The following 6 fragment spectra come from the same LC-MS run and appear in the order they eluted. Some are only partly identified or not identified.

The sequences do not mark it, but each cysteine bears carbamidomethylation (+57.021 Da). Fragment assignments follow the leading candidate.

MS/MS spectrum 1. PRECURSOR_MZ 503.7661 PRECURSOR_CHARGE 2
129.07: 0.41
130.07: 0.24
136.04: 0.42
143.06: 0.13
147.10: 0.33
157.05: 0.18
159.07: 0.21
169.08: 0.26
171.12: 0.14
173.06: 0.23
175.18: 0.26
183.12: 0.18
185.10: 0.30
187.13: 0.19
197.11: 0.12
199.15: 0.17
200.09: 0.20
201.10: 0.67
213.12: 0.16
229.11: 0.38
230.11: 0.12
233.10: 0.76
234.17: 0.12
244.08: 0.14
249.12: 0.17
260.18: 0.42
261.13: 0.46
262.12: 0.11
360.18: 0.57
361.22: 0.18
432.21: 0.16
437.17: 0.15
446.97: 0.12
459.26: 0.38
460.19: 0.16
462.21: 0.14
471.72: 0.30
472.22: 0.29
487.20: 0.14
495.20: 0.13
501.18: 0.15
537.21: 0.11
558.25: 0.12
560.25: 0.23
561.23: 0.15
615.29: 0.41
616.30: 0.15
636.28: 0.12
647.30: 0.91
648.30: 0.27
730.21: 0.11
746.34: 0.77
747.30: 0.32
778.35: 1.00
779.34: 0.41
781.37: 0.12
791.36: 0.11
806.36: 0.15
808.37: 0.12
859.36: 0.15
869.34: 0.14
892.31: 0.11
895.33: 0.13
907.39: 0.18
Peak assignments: 147.10 -> y1 +K | 260.18 -> y2 +I | 432.21 -> y4 +GD | 560.25 -> y6 +GA | 647.30 -> y7 +S | 746.34 -> y8 +V | 859.36 -> y9 +L | 261.13 -> b2 +M(ox)L | 360.18 -> b3 +V | 129.07 -> y1-H2O | 233.10 -> a2 | 361.22 -> b3 13C | 648.30 -> y7 13C
Peptide call: M(ox)LVSGAGDIK, 95%
Cleavages seen: 7 of 9

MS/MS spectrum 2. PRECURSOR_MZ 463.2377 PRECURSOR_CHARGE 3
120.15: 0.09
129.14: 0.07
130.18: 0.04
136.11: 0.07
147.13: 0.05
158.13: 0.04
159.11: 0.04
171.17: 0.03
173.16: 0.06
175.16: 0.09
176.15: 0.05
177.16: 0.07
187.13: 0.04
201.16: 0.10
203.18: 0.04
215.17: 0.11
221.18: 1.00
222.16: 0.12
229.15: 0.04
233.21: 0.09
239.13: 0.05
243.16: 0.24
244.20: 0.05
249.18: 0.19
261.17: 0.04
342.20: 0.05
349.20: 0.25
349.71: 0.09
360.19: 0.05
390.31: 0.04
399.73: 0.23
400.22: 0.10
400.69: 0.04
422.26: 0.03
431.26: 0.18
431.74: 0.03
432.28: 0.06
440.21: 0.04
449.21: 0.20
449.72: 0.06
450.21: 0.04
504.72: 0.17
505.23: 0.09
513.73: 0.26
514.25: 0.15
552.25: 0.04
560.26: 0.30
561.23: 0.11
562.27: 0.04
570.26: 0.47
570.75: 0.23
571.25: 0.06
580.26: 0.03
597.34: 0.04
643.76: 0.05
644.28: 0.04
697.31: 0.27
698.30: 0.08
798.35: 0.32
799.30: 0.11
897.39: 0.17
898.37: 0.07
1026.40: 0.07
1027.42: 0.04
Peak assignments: 175.16 -> y1 +R | 360.19 -> y3 +NA | 431.26 -> y4 +A | 560.26 -> y5 +E | 697.31 -> y6 +H | 349.20 -> y6²⁺ | 233.21 -> y6³⁺ | 798.35 -> y7 +T | 399.73 -> y7²⁺ | 897.39 -> y8 +V | 449.21 -> y8²⁺ | 1026.40 -> y9 +E | 513.73 -> y9²⁺ | 570.26 -> y10²⁺ +I | 643.76 -> y11²⁺ +F | 249.18 -> b2 +TF | 158.13 -> y1-NH3 | 229.15 -> y2-NH3 | 342.20 -> y3-H2O | 440.21 -> y8-H2O²⁺ | 504.72 -> y9-H2O²⁺ | 221.18 -> a2 | 120.15 -> F immonium | 561.23 -> y5 13C | 698.30 -> y6 13C | 799.30 -> y7 13C | 898.37 -> y8 13C | 1027.42 -> y9 13C
Peptide call: TFIEVTHEANAR, 99%
Cleavages seen: 10 of 11

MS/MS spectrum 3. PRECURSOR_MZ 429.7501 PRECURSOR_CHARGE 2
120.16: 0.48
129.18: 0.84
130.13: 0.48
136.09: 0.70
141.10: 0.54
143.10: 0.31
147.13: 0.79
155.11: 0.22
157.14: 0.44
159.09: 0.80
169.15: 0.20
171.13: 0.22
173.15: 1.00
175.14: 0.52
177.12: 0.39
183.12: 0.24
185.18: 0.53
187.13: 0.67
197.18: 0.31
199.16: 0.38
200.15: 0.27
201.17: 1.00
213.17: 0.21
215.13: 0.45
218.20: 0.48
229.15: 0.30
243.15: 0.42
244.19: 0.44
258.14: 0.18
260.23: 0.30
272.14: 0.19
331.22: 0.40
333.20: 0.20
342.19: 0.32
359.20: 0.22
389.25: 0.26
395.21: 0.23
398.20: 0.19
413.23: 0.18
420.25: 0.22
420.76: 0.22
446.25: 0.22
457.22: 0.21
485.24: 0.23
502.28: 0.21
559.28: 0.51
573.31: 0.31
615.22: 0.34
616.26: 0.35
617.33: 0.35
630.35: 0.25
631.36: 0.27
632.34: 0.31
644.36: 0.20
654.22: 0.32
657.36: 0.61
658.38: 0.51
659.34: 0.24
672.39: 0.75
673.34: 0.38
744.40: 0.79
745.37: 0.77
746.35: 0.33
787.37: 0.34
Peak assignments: -
Peptide call: unknown

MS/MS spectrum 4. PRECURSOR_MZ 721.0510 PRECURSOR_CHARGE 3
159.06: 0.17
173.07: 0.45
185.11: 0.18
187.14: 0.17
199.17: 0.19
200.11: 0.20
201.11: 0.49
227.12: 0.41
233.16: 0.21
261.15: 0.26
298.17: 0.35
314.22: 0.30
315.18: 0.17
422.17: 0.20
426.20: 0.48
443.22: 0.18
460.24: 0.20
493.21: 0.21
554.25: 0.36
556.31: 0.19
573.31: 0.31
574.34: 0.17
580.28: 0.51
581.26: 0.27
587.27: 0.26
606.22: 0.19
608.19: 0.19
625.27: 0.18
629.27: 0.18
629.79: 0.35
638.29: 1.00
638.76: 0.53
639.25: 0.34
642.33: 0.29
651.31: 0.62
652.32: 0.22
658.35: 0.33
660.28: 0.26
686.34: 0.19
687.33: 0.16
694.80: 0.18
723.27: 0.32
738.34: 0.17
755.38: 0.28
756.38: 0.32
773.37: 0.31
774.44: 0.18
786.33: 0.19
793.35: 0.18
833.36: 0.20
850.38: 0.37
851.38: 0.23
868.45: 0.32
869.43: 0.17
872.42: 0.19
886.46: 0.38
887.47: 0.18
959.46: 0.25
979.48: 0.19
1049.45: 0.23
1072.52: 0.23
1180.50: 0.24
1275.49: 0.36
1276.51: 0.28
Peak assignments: -
Peptide call: unassigned

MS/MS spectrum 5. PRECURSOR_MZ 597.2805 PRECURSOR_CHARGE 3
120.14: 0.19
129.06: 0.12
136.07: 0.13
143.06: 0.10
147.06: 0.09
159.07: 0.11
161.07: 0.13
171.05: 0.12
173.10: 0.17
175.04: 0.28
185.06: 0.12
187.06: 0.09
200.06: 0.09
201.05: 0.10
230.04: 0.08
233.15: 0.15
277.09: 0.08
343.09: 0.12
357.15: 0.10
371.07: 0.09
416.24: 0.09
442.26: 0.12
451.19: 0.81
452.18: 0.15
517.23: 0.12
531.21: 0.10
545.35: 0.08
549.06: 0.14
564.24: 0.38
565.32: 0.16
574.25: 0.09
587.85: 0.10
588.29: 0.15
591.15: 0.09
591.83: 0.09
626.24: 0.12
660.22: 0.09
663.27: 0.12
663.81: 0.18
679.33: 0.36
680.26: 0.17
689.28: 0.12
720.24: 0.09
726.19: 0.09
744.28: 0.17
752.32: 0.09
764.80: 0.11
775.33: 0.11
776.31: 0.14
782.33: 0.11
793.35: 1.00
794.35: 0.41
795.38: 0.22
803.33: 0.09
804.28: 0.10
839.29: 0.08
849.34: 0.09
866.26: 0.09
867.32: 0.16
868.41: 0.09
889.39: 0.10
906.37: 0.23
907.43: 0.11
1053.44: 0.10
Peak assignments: 175.04 -> y1 +R | 451.19 -> y3 +FE | 564.24 -> y4 +I | 679.33 -> y5 +D | 793.35 -> y6 +N | 906.37 -> y7 +I | 1053.44 -> y8 +F | 744.28 -> b13²⁺ | 775.33 -> y6-H2O | 776.31 -> y6-NH3 | 889.39 -> y7-NH3 | 171.05 -> b2-H2O | 866.26 -> b8-H2O | 161.07 -> a2 | 867.32 -> y14²⁺ or b8-NH3 | 120.14 -> F immonium | 452.18 -> y3 13C | 565.32 -> y4 13C | 680.26 -> y5 13C | 794.35 -> y6 13C | 907.43 -> y7 13C
Peptide call: GMSIM(ox)NSFINDIFER, 85%; or GM(ox)SIMNSFINDIFER, 15%
Positional isomers that this scan does not fully resolve.
Cleavages seen: 8 of 14

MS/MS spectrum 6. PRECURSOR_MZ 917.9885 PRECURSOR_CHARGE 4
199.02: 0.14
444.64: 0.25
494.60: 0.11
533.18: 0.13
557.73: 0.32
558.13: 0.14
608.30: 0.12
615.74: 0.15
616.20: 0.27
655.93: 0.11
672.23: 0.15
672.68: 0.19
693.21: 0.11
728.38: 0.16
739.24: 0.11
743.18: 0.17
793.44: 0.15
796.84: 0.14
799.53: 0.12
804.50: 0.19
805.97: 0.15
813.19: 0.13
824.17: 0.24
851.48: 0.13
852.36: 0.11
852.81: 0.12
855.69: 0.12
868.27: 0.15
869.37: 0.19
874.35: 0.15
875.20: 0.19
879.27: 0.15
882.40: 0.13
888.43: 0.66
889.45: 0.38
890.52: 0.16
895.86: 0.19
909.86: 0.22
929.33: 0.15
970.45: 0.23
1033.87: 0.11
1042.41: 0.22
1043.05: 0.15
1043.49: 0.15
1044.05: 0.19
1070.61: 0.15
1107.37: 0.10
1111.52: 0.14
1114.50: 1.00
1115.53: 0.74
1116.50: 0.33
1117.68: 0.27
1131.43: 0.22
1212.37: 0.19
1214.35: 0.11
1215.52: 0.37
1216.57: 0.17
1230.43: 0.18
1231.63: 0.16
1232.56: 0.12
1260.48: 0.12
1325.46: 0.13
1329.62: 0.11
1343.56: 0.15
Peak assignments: 888.43 -> y8 | 444.64 -> y8²⁺ | 1114.50 -> y10 +PE | 557.73 -> y10²⁺ | 1215.52 -> y11 +T | 608.30 -> y11²⁺ | 1042.41 -> y20²⁺ | 874.35 -> b8 | 1131.43 -> b11 +ISG | 1230.43 -> b12 +V | 1343.56 -> b13 +I | 889.45 -> y8 13C | 1115.53 -> y10 13C | 1216.57 -> y11 13C
Peptide call: LFSENPDAISGVILEPIVGNAGFITPEPGFLEGLR, 90%
Cleavages seen: 8 of 34

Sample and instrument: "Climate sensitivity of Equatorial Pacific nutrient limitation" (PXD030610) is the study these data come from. Surface-seawater microbial communities were sampled at five major sites along a tropical Pacific transect running from iron-limited to nitrogen-limited waters, alongside nutrient-addition bioassays and fluorescence measurements. The metaproteomes, focused on Prochlorococcus nutrient-stress and photosystem proteins, were compared across the iron-to-nitrogen limitation transition. Recorded for this sample: organism: marine plankton community; material: filtered near-surface seawater particles. Enzyme used for proteolysis: trypsin. Instrument of acquisition: Orbitrap Fusion. Fragment masses are of low resolution, good to about 0.5 m/z.